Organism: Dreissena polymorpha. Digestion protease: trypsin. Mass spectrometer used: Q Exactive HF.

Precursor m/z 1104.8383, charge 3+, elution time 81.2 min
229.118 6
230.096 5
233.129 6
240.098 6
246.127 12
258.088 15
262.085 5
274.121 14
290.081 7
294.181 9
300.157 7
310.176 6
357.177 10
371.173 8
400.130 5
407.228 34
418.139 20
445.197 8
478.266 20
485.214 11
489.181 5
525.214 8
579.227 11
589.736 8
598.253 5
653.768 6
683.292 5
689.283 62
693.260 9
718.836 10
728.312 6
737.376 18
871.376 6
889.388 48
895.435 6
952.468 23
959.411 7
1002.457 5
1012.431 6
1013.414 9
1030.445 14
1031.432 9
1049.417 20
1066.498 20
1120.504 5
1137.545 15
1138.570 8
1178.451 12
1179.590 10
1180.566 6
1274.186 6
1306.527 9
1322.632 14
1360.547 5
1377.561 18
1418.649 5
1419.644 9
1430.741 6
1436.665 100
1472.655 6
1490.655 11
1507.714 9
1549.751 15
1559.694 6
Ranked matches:
1) C(cam)PTGYGGPVC(cam)EQALC(cam)ILPC(cam)LNGGTC(cam)VAPYK: probable, 95%
2) PC(cam)TGYGGPVC(cam)EQALC(cam)ILPC(cam)LNGGTC(cam)VAPYK: outside chance, 5%
Two adjacent residues could be the other way round.
PTMs: carbamidomethylation on C1, carbamidomethylation on C10, carbamidomethylation on C15, carbamidomethylation on C19 and carbamidomethylation on C25; Elemental formula: C141H222N38O44S5; Monoisotopic mass: 3311.4906 Da; Explained intensity: 65%; Cleavages seen: 19 of 29; Source protein: Sushi, von Willebrand factor type A, EGF and pentraxin domain-containing protein 1 (DPMN_082738, A0A9D3Y9T2); Residues: 3582-3611; Neutral mass: 3311.493 Da; Order not shown by the fragments: C1-P2, T3-Y5, P8-V9, C15-I16, P18-C19, G23-T24, C25-V26, Y29-K30
Peak labels under the best match:
* 1436.665 = y13
* 889.388 = b9
* 407.228 = y3
* 952.468 = y9
* 1049.417 = b10
* 478.266 = y4
* 418.139 = internal-C(cam)EQ
* 1066.498 = y10
* 737.376 = y6
* 1377.561 = b13
* 1549.751 = y14
* 258.088 = b2
* 274.121 = internal-LC(cam)
* 246.127 = internal-LC(cam)-CO
* 1178.451 = b11
* 1490.655 = b14
* 485.214 = internal-PC(cam)LN
* 579.227 = b5
* 1179.590 = y11
* 718.836 = y13 2+
* 1419.644 = y13-NH3
* 1306.527 = b12
* 693.260 = b7
* 371.173 = internal-LPC(cam)
* 290.081 = internal-C(cam)E
* 310.176 = y2
* 1472.655 = b14-H2O
* 895.435 = y8
* 871.376 = b9-H2O
* 262.085 = internal-TC(cam)
* 230.096 = a2
* 1418.649 = y13-H2O
* 1360.547 = b13-NH3
* 400.130 = internal-C(cam)EQ-H2O